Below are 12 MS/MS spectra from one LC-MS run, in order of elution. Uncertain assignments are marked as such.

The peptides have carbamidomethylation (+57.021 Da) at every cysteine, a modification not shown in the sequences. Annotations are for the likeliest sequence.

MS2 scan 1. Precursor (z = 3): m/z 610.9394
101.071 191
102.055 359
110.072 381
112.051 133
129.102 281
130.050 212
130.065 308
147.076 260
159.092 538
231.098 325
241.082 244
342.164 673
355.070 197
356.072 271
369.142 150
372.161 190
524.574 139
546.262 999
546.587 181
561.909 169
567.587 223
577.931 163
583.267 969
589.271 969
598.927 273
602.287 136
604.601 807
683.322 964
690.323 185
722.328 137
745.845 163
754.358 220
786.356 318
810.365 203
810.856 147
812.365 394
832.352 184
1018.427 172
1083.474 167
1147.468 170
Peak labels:
  546.26 y5+
  589.27 precursor-CH4SO+++
  683.32 y6+
  604.60 precursor-H2O+++
  342.16 y6++
  159.09 W immonium
  812.37 y7+
  110.07 H immonium
  102.06 a1+
  231.10 a2+
  786.36 y13++
  147.08 y1+
  241.08 b2-H2O+
  567.59 y14+++
  754.36 y13-CH4SO++
  130.05 y1-NH3+
  101.07 Q immonium
  372.16 b6-H2O++
  832.35 b7+
  1018.43 b8+
  1147.47 b9+
  369.14 b3-H2O+
  524.57 y13+++
  722.33 y12++
Possible peptides:
1. EEQARM[Oxidation]AWEHGRGEQ with an M+1 precursor | near certain
Modified residues: oxidation on M6 | Elemental formula: C74H112N26O27S | Calculated mass: 1828.7911 Da | Protein match: Dedicator of cytokinesis protein 3 (DOCK3, Q8IZD9)

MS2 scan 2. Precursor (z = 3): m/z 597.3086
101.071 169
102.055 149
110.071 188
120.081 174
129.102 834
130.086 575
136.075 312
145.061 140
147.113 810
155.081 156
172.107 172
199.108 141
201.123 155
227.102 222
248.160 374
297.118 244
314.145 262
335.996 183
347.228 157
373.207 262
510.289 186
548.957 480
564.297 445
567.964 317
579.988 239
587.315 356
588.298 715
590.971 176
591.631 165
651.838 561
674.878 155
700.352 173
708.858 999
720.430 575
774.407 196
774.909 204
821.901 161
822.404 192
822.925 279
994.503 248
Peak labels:
  708.86 b12++
  129.10 y1-H2O+
  147.11 y1+
  130.09 y1-NH3+
  651.84 b11++
  548.96 y13+++
  587.32 b10++
  567.96 y14+++
  136.08 Y immonium
  822.93 y13++
  373.21 y3+
  774.91 y12++ isotope
  774.41 y12++
  822.40 b14++ isotope
  590.97 precursor-H2O+++
  700.35 b12-NH3++
  821.90 b14++
  102.06 E immonium
  145.06 b2+
Possible peptides:
1. SGPKERIYLEENPEK with an M+1 precursor | very likely
Modified residues: none | Elemental formula: C78H125N21O27 | Calculated mass: 1787.9054 Da | Protein match: Rho guanine nucleotide exchange factor 12 (ARHGEF12, Q9NZN5)

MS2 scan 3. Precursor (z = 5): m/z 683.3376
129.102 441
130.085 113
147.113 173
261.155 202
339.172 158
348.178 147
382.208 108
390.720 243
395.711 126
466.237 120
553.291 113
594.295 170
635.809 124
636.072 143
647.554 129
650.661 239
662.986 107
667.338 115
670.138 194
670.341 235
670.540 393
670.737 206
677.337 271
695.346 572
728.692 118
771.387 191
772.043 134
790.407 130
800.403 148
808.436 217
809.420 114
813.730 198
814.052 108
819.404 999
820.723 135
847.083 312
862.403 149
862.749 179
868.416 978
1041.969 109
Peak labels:
  819.40 y7-H2O+
  868.42 y22+++
  695.35 b7+
  129.10 y1-H2O+
  677.34 b7-H2O+
  808.44 b8+
  261.16 y2+
  147.11 y1+
  594.30 b6+
  339.17 b7-H2O++
  348.18 b7++
  790.41 b8-H2O+
  395.71 b8-H2O++
  466.24 b5+
  667.34 y16+++
  130.09 y1-NH3+
Possible peptides:
1. AGSHIQTLMGSQSLQHRSREQQP[Oxidation]YEGNINK with an M+2 precursor | long shot
2. AGSHIQTLM[Oxidation]GSQSLQHRSREQQPYEGNINK with an M+2 precursor | long shot

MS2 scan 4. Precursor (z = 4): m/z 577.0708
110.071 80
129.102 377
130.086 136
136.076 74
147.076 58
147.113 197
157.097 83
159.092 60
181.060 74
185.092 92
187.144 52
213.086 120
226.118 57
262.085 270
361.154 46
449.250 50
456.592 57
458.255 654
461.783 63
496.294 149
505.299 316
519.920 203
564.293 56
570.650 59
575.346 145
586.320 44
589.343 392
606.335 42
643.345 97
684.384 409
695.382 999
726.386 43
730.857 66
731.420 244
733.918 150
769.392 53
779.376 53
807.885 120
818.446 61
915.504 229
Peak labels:
  695.38 b13++
  458.26 y8++
  589.34 b11++
  129.10 y1-H2O+
  505.30 b9++
  731.42 y6+
  915.50 y8+
  147.11 y1+
  496.29 b4-NH3+
  130.09 y1-NH3+
  213.09 internal PD
  185.09 internal SP
  157.10 internal SP-CO
  136.08 Y immonium
  461.78 b8++
  818.45 y7+
  147.08 y2-NH3++
  564.29 y10++
  449.25 y8-H2O++
  606.34 internal PSPRPA
Possible peptides:
1. RRSLQLPASPAPDPSPRPAYK with an M+1 precursor | very likely
Modified residues: none | Elemental formula: C102H166N32O29 | Calculated mass: 2303.2498 Da | Protein match: Pleckstrin homology domain-containing family A member 6 (PLEKHA6, Q9Y2H5)

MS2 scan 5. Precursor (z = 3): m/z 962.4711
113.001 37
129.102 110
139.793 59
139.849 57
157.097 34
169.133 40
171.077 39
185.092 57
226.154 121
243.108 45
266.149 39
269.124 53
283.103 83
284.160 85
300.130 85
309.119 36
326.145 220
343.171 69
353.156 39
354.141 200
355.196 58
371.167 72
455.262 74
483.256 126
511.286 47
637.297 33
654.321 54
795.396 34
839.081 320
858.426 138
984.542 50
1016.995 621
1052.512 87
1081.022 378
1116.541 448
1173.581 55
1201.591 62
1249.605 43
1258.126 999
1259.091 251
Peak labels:
  1258.13 y28++
  1017.00 y22++
  1116.54 y25++
  1081.02 y24++
  354.14 b5-NH3+
  858.43 y19++
  483.26 internal P[Oxidation]GIAGA
  226.15 y2-H2O+
  129.10 y1-H2O+
  1052.51 y23++
  300.13 b4+
  284.16 y3-NH3+
  283.10 b4-NH3+
  371.17 b5+
  343.17 a5+
  1201.59 y27++
  355.20 internal AP[Oxidation]GI
  185.09 internal AP[Oxidation]
  654.32 b8+
  511.29 y5+
  243.11 b3+
  1249.61 y28-NH3++
  353.16 b5-H2O+
  171.08 internal P[Oxidation]G
  795.40 y9+
  157.10 internal AP[Oxidation]-CO
  637.30 b8-NH3+
Possible peptides:
1. GANGAP[Oxidation]GIAGAP[Oxidation]GFP[Oxidation]GARGPSGPQGP[Oxidation]GGPP[Oxidation]GPK | long shot

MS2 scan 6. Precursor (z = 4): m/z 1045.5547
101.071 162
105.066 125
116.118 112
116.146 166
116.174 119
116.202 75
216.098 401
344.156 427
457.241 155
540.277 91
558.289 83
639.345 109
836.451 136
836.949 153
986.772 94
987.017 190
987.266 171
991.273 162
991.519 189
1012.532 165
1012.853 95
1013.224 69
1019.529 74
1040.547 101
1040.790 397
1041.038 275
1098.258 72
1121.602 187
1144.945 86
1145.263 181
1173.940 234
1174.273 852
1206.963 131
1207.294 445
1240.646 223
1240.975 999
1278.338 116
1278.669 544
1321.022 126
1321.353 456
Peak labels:
  1240.98 y35+++ isotope
  1174.27 y33+++ isotope
  1278.67 y36+++ isotope
  1321.35 y37+++ isotope
  1207.29 y34+++ isotope
  344.16 b3+
  216.10 b2+
  1040.79 precursor-NH3++++ isotope
  1041.04 precursor-NH3++++ 2nd isotope
  1173.94 y33+++
  1240.65 y35+++
  101.07 Q immonium
  457.24 b4+
  836.95 y15++ isotope
  836.45 y15++
  1206.96 y34+++
  1321.02 y37+++
  1278.34 y36+++
  639.35 b6-H2O+
  1040.55 precursor-NH3++++
  540.28 b5-H2O+
  1144.95 y32+++
  558.29 b5+
Possible peptides:
1. SQQLTVSAAQKPRPSSGNLLQSPEPSYGPARPRQQSLSK with an M+3 precursor | toss-up

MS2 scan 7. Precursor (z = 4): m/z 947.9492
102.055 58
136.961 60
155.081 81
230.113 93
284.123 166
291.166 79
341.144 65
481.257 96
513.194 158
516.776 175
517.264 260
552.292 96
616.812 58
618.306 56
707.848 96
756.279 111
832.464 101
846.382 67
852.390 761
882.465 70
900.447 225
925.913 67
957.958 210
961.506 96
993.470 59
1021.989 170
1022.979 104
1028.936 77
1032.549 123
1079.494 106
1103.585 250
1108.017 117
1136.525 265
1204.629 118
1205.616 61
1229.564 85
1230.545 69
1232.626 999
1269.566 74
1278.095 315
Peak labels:
  1232.63 b11+
  852.39 y28+++
  1278.10 y28++
  1136.53 y25++
  517.26 y5+
  1103.59 b10+
  900.45 y19++
  957.96 y20++
  516.78 b9++
  1021.99 y22++
  284.12 internal EPG
  513.19 internal PGEGGD
  1032.55 b9+
  1204.63 a11+
  1108.02 y24++
  1079.49 y23++
  1022.98 b21++
  832.46 b7+
  961.51 b8+
  552.29 b10++
  707.85 y14++
  481.26 b8++
  230.11 b2+
  1229.56 y27++
  155.08 internal PG
  291.17 y3+
  1269.57 y28-NH3++
  341.14 internal PGEG
  993.47 y21++
  102.06 E immonium
  616.81 b11++
  618.31 y6+
Possible peptides:
1. TQSFRIVEAAEPGEGGDGADGSAAVGPGRETQATPESGK with an M+2 precursor | near certain
Modified residues: none | Elemental formula: C156H248N48O62 | Calculated mass: 3785.7729 Da | Protein match: Diacylglycerol kinase theta (DGKQ, P52824)

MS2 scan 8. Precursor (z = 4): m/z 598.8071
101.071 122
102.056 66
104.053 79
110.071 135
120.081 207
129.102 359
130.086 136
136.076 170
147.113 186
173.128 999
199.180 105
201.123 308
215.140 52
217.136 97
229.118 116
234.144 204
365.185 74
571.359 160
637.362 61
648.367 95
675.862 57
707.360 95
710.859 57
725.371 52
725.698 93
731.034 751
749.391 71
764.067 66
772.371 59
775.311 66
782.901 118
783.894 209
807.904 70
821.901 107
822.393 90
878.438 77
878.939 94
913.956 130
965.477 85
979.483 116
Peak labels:
  173.13 a2+
  731.03 y19+++
  129.10 y1-H2O+
  201.12 b2+
  234.14 y2+
  147.11 y1+
  130.09 y1-NH3+
  101.07 Q immonium
  707.36 y18+++
  104.05 M immonium
  365.19 y3+
  637.36 y11++
Possible peptides:
1. TVACNRSNSQPRIMQVIAMSK with an M+1 precursor | very likely
Modified residues: only the fixed ones | Elemental formula: C97H171N33O31S3 | Calculated mass: 2390.1981 Da | Protein match: Phospholipid phosphatase-related protein type 4 (PLPPR4, Q7Z2D5)

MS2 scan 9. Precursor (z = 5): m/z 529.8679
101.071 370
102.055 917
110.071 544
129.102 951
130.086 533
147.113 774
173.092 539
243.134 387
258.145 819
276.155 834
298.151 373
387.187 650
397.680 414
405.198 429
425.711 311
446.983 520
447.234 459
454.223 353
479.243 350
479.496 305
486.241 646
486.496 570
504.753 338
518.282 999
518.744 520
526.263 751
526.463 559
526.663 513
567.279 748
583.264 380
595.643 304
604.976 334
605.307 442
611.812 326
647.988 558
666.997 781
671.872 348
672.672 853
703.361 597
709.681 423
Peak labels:
  518.28 y4+
  129.10 y1-H2O+
  102.06 E immonium
  276.16 y2+
  258.15 y2-H2O+
  667.00 b17+++
  147.11 y1+
  526.26 precursor-NH3^5
  567.28 b14+++
  387.19 y3-H2O+
  703.36 y6+
  526.46 precursor-NH3^5 isotope
  647.99 b16+++
  110.07 H immonium
  173.09 a2+
  130.09 y1-NH3+
  518.74 b9++
  526.66 precursor-NH3^5 2nd isotope
  605.31 b15+++ isotope
  405.20 y3+
  709.68 b18+++
  397.68 b7++
  243.13 internal IE
  583.26 b10++
  101.07 Q immonium
  454.22 b8++
  671.87 y11++
  604.98 b15+++
Possible peptides:
1. AEERHGNIEEHLRQLEGQLEEK with an M+1 precursor | near certain
Modified residues: none | Elemental formula: C110H178N36O40 | Calculated mass: 2643.3001 Da | Protein match: Liprin-alpha-4 (PPFIA4, O75335)

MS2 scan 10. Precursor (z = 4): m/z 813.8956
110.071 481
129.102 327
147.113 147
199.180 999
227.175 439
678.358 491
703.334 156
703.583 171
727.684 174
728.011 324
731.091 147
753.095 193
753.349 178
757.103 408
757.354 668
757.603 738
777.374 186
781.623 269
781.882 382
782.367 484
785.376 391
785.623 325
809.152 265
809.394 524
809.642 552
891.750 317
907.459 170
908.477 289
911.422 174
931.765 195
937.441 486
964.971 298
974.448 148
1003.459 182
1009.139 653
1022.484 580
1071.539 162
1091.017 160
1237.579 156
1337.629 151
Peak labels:
  199.18 a2+
  757.60 y25++++ 2nd isotope
  757.35 y25++++ isotope
  1009.14 y25+++
  1022.48 y17++
  809.64 precursor-NH3++++ isotope
  809.39 precursor-NH3++++
  678.36 y11++
  937.44 y23+++
  110.07 H immonium
  227.18 b2+
  757.10 y25++++
  785.38 y26++++
  129.10 y1-H2O+
  785.62 y26++++ isotope
  891.75 y22+++
  964.97 y16++
  908.48 b8+
  809.15 precursor-H2O++++
  727.68 y18+++
  907.46 y15++
  1071.54 b9+
  1091.02 y18++
  147.11 y1+
Possible peptides:
1. LLSQHSIEYHDDELSELRGESYRFAEK with an M+1 precursor | very likely
Modified residues: none | Elemental formula: C142H215N39O49 | Calculated mass: 3250.5531 Da | Protein match: Ankyrin-3 (ANK3, Q12955)

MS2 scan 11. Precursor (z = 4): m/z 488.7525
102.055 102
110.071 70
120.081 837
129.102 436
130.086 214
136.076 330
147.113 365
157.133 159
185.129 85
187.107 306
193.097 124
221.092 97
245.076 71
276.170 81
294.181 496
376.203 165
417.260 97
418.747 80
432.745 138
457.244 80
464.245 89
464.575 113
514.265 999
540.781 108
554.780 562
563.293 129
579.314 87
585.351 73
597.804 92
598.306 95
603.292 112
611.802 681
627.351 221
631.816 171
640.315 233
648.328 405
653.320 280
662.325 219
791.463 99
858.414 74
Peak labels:
  514.27 y4+
  120.08 F immonium
  611.80 b9++
  554.78 b8++
  294.18 y2+
  129.10 y1-H2O+
  147.11 y1+
  136.08 Y immonium
  653.32 b10-H2O++
  627.35 y5+
  662.33 b10++
  130.09 y1-NH3+
  376.20 b5++
  432.75 b6++
  193.10 internal GY-CO
  603.29 b9-NH3++
  102.06 E immonium
  221.09 internal GY
  276.17 y2-H2O+
  457.24 y3+
  245.08 internal DE
Possible peptides:
1. RRYFQLDENTIGYFK with an M+2 precursor | near certain
Modified residues: none | Elemental formula: C90H132N24O25 | Calculated mass: 1948.9795 Da | Protein match: Pleckstrin homology domain-containing family A member 1 (PLEKHA1, Q9HB21)

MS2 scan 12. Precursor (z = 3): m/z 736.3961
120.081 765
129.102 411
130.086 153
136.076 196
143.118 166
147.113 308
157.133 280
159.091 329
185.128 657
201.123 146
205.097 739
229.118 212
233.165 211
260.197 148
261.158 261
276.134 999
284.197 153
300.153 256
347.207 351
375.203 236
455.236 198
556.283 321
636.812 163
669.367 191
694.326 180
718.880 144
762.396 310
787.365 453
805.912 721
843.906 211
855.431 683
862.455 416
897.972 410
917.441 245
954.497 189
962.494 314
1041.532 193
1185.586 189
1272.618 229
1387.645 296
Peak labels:
  805.91 y15++
  185.13 b2+
  862.46 y16++
  129.10 y1-H2O+
  897.97 y17++
  962.49 y18++
  762.40 y14++
  147.11 y1+
  157.13 a2+
  300.15 internal AVE
  136.08 Y immonium
  284.20 b3+
  130.09 y1-NH3+
  260.20 y2+
  718.88 y13++
Possible peptides:
1. LAVEALSSLD[Dehydrated]GDLAGRYYALK | long shot
2. LAVEALSSLDGD[Dehydrated]LAGRYYALK | long shot

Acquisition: Organism(s): Homo sapiens. Sample details: material: brain; extract: sarkosyl-insoluble fraction; clinical group: Parkinson's disease; method: label-free LC-MS/MS, Q Exactive Plus. Enzyme: trypsin. Precursors were fragmented using HCD.